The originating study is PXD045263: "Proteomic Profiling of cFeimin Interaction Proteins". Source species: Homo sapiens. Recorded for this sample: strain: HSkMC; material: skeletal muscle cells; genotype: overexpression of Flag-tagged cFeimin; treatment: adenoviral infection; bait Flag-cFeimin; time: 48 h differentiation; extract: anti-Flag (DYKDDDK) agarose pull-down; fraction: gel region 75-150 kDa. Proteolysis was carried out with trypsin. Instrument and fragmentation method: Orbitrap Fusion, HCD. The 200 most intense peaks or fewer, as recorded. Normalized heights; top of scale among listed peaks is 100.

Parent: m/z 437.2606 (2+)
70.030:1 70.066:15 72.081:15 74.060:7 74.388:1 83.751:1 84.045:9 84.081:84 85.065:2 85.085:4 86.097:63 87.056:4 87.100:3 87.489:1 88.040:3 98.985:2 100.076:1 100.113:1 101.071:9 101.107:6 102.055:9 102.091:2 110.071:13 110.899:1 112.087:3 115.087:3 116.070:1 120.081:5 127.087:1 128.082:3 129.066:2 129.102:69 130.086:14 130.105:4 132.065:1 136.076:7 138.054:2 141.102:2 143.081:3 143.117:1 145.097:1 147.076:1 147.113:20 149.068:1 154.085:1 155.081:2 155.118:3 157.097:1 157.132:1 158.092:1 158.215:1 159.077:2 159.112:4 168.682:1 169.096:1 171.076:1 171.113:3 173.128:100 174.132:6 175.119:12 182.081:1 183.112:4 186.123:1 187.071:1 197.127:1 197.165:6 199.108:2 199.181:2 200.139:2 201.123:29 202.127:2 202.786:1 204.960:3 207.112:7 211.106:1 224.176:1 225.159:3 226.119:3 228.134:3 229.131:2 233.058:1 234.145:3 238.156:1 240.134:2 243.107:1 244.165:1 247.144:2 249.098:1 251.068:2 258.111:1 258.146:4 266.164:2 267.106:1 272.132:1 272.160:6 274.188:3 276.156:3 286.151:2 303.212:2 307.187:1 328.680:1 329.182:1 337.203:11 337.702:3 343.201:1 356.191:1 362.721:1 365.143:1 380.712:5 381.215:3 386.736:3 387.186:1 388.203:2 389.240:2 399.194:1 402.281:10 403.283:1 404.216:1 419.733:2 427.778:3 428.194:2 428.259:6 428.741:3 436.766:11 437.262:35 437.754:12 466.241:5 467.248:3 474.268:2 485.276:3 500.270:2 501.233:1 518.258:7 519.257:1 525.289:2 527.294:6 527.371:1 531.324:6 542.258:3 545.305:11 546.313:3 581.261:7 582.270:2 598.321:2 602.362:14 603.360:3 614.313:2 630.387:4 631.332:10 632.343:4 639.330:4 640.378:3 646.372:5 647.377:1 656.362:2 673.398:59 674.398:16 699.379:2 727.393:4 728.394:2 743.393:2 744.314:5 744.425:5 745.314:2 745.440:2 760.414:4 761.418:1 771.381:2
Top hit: TVAAEVRK
Certainty: 0.99
Other contenders: none
Elemental formula: C37H68N12O12
Calculated mass: 872.5080 Da
Explained intensity: 56%
Bonds covered: 7 of 7
Residues whose order the peaks leave open: none
Peaks accounted for:
- 72.081: imm(V)
- 74.060: a1
- 84.045: imm(E-H2O)
- 84.081: imm(K-NH3)
- 85.085: imm(K-NH3) 13C
- 101.107: imm(K)
- 102.055: imm(E)
- 112.087: imm(R-NH3)
- 129.102: y1-H2O
- 130.086: y1-NH3
- 130.105: y1-H2O 13C
- 147.113: y1
- 173.128: a2
- 174.132: a2 13C
- 183.112: b2-H2O
- 201.123: b2
- 202.127: b2 13C
- 244.165: a3
- 266.164: y4^2
- 272.160: b3
- 303.212: y2
- 337.203: y6^2
- 337.702: y6^2 13C
- 343.201: b4
- 386.736: y7^2
- 402.281: y3
- 403.283: y3 13C
- 428.259: p-H2O^2
- 437.262: p^2
- 531.324: y4
- 602.362: y5
- 603.360: y5 13C
- 673.398: y6
- 674.398: y6 13C